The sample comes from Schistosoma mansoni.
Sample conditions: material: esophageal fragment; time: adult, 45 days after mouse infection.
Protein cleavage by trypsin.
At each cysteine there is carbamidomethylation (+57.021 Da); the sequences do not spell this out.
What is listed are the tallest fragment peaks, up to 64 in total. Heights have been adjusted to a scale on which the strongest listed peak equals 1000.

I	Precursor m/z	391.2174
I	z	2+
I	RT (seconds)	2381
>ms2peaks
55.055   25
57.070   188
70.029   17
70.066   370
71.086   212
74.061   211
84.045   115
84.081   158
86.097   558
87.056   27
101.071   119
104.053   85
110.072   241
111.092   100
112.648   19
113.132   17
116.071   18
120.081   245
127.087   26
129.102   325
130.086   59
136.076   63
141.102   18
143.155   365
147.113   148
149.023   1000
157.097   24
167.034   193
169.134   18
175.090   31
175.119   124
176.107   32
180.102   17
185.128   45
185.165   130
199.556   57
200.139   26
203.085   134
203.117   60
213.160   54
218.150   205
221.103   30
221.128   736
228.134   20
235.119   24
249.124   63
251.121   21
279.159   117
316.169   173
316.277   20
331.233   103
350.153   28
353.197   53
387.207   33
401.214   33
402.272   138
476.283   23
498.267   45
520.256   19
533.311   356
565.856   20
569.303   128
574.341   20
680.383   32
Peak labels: {"147.113": "y1", "218.150": "y2", "331.233": "y3", "402.272": "y4", "533.311": "y5", "680.383": "y6", "249.124": "b2", "129.102": "y1-H2O", "130.086": "y1-NH3", "200.139": "y2-H2O", "74.061": "a1", "221.128": "a2", "316.169": "internal-MAL", "350.153": "internal-FMA", "387.207": "internal-MALA", "84.081": "imm. K-NH3", "86.097": "imm. L/I", "104.053": "imm. M", "120.081": "imm. F"}
Best match: TFMALAK
Estimated confidence: confident, 99%
PTMs: none
Elemental formula: C36H60N8O9S
Calculated monoisotopic mass: 780.4204 Da
Intensity explained: 45%